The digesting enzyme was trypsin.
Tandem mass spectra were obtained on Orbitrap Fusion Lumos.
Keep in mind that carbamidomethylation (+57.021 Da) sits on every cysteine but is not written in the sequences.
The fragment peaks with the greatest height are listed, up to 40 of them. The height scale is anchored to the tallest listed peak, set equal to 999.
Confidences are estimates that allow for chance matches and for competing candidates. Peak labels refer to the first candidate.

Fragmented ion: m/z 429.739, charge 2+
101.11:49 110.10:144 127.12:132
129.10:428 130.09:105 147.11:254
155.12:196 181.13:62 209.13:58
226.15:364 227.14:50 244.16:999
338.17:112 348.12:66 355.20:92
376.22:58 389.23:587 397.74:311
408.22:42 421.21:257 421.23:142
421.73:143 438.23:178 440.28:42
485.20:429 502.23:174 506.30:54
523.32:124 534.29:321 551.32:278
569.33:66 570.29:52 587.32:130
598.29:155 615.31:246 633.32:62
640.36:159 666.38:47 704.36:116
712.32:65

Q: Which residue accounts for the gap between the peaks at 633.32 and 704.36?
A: For a gap of 71.04, the match is alanine (A), with residue mass 71.04.

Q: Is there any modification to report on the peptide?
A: Yes, modified as follows: an acetaldehyde adduct on the N-terminus and oxidation on M4.

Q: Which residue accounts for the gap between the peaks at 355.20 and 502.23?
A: The interval measures 147.03 and matches methionine (M) with oxidation, residue mass 147.04.

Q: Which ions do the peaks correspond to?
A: K immonium 101.11, a1 127.12, y1-H2O 129.10, y1-NH3 130.09, y1 147.11, b1 155.12, b2-NH3 209.13, b2 226.15, y2-NH3 227.14, y2 244.16, b3-NH3 338.17, int(AEM(ox)) 348.12, b3 355.20, precursor-CH4SO 2+ 397.74, precursor-NH3 2+ 421.23, precursor-NH3 2+ 13C 421.73, b4-CH4SO 438.23, y4-CH4SO 440.28, b4-NH3 485.20, b4 502.23, b5-CH4SO 551.32, y5-CH4SO 569.33, a5 587.32, b5-NH3 598.29, b5 615.31, y5 633.32, y6-CH4SO 640.36, y6 704.36

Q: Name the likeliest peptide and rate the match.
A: (+26)-KAEM(ox)LPK (confidence 90%)

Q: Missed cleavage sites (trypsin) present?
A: Number missed: 1, directly after K1.

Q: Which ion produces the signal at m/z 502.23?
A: Peak m/z 502.23 -> b4: the first 4 residues (KAEM), charge 1+.

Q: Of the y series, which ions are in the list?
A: y1, y2, y5 and y6.

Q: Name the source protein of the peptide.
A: Dipeptidyl-peptidase (Fjoh_0416, A5FMW8), residues 422 to 428.